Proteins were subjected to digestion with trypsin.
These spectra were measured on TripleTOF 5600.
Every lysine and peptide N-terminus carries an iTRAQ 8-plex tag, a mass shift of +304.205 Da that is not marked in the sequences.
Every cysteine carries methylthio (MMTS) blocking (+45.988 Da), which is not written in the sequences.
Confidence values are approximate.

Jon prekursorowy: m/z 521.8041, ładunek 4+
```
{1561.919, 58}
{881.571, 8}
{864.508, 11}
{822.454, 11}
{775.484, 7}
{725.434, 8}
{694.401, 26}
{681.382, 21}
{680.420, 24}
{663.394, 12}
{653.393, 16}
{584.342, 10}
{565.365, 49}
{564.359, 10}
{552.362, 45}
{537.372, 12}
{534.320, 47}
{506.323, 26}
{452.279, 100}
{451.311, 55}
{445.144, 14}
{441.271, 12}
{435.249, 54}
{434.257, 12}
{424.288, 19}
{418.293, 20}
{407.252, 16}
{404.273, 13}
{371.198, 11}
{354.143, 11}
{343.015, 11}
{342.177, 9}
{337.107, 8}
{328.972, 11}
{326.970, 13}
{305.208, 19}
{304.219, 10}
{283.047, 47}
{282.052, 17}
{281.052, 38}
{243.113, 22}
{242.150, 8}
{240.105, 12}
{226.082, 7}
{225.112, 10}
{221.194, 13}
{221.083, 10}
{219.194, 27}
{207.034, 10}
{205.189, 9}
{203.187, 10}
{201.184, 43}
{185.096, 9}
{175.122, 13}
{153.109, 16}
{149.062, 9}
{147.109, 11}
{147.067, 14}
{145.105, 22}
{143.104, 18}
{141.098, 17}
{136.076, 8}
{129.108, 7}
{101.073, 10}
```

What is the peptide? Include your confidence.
{"FLEQQNQVLQTK": 0.99}

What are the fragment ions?
305.208 → whole tag
342.177 → int(NQV)
424.288 → a1
451.311 → y1
452.279 → b1
537.372 → a2
552.362 → y2
565.365 → b2
663.394 → y3-NH3
680.420 → y3
694.401 → b3
775.484 → y4-H2O
822.454 → b4

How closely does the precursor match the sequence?
Calculation gives m/z 521.8045, hence an error of -0.7 ppm.

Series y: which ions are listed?
y1, y2 and y3.

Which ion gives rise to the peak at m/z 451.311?
The annotation at m/z 451.311 is y1, which stands for the last residue (K), charge 1+.